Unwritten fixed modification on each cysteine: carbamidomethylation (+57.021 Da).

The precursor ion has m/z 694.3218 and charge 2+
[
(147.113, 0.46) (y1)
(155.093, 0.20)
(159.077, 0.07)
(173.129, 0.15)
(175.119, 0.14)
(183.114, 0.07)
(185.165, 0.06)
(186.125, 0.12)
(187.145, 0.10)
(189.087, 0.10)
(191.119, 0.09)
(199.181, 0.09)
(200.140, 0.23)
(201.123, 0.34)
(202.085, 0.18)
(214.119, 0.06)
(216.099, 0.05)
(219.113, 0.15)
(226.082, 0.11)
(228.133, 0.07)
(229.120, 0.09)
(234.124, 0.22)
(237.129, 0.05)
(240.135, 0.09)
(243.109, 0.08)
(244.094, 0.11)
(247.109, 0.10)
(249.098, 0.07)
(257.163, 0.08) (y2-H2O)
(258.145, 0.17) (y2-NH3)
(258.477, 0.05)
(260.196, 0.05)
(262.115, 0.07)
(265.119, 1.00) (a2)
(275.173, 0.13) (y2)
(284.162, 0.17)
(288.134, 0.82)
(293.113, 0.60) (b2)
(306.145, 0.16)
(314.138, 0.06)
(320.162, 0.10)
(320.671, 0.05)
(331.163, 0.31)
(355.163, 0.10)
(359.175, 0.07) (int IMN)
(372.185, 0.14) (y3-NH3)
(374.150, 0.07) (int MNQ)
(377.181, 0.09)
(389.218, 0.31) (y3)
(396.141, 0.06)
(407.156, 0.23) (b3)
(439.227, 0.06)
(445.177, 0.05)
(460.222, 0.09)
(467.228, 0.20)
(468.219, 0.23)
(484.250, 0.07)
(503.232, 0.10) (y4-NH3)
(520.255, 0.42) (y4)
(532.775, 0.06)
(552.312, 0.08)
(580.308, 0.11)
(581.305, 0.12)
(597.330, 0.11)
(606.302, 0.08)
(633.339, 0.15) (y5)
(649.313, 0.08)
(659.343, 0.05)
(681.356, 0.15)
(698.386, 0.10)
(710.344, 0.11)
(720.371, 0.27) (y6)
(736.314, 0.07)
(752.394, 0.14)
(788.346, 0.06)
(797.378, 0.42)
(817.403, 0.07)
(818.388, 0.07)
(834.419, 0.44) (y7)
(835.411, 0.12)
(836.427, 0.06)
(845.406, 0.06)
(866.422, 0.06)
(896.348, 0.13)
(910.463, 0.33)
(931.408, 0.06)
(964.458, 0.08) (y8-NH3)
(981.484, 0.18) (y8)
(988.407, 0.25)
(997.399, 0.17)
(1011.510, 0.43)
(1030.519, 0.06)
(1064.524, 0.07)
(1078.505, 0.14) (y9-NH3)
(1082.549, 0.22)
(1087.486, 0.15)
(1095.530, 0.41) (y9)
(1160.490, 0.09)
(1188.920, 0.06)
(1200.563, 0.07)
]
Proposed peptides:
- YENFNSIMNQK	high
PTMs: none
Monoisotopic mass: 1386.6238 Da
Intensity explained: 35%
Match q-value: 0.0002

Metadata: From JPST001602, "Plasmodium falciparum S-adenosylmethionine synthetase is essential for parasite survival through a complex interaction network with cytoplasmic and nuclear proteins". The protease here was trypsin. Frag. method: HCD.